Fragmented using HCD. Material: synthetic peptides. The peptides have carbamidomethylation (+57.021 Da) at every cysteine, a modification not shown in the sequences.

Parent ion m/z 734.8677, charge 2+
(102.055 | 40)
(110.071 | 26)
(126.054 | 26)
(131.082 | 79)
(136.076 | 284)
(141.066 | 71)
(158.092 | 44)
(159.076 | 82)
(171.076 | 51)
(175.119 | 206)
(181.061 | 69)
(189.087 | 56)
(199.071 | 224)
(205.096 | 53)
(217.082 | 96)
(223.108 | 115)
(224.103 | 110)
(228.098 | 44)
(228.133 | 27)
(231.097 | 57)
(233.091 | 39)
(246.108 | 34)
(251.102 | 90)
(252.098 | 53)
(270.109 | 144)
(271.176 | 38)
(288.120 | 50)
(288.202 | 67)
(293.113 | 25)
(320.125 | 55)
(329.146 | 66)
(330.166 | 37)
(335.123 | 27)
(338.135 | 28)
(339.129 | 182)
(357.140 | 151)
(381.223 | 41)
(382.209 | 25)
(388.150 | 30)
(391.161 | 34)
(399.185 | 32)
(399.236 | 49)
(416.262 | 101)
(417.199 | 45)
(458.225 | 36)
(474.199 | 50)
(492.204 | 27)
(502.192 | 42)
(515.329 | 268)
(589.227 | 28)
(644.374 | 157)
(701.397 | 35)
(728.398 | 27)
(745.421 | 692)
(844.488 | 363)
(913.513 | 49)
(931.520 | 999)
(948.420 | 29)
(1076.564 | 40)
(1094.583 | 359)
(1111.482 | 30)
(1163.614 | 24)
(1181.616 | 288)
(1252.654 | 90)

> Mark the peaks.
* 102.055 = a1
* 131.082 = internal SA-CO
* 136.076 = immonium Y
* 141.066 = internal SA-H2O
* 158.092 = y1-NH3
* 159.076 = internal SA
* 175.119 = y1
* 189.087 = a2
* 199.071 = b2-H2O
* 217.082 = b2
* 223.108 = internal SY-CO
* 228.098 = internal SAS-H2O
* 228.133 = internal VQ
* 231.097 = internal TE
* 233.091 = internal SY-H2O
* 246.108 = internal SAS
* 251.102 = internal SY
* 270.109 = b3-H2O
* 271.176 = y2-NH3
* 288.120 = b3
* 288.202 = y2
* 320.125 = internal SYS-H2O
* 330.166 = internal VTE
* 338.135 = internal SYS
* 357.140 = b4-H2O
* 399.236 = y3-NH3
* 416.262 = y3
* 417.199 = internal SVTE
* 458.225 = internal TEVQ
* 515.329 = y4
* 644.374 = y5
* 728.398 = y6-NH3
* 745.421 = y6
* 844.488 = y7
* 913.513 = y8-H2O
* 931.520 = y8
* 1076.564 = y9-H2O
* 1094.583 = y9
* 1163.614 = y10-H2O
* 1181.616 = y10
* 1252.654 = y11

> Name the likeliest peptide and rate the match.
ESASYSVTEVQLR (almost certain, 99%)

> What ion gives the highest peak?
Identity of m/z 931.520: y8 - the last 8 residues (SVTEVQLR), charge 1+.

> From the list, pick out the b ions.
b2 and b3.

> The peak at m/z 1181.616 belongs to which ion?
The m/z 1181.616 peak is y10, meaning the last 10 residues (SYSVTEVQLR), charge 1+.

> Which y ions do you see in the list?
y1, y2, y3, y4, y5, y6, y7, y8, y9, y10 and y11.